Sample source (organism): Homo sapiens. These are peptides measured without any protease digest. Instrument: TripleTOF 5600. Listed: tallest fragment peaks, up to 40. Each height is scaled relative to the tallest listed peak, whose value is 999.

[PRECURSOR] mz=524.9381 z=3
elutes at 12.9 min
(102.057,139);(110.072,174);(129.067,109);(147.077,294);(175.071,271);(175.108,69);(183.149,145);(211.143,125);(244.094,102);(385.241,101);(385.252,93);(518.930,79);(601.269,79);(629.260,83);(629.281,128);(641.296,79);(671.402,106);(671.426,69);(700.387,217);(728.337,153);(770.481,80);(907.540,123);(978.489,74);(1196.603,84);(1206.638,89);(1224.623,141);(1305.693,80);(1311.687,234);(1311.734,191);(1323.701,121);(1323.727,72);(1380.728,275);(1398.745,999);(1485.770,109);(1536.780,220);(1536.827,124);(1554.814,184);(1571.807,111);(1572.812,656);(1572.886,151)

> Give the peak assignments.
- precursor, 1572.812
- a2, 147.077
- b14-H2O, 1380.728
- b2, 175.071
- y13, 1311.687
- Imm-H, 110.072
- int. PI-CO, 183.149
- Imm-E, 102.057
- int. PI, 211.143
- y9, 907.540
- y15, 1485.770
- y7, 671.402
- b3-H2O, 244.094
- y4, 385.241
- y8, 770.481
- precursor-H2O+++, 518.930
- y2, 175.108

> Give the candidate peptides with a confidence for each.
SSSGEAFHVGKTPIVG
Assignment confidence: confident
Alternative assignments: n/a

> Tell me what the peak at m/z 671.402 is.
Ion y7 is the peak at m/z 671.402: the last 7 residues (GKTPIVG), charge 1+.

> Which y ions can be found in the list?
y2, y4, y7, y8, y9, y13 and y15.

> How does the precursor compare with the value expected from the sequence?
Error -1.2 ppm vs. calculated m/z 524.9387.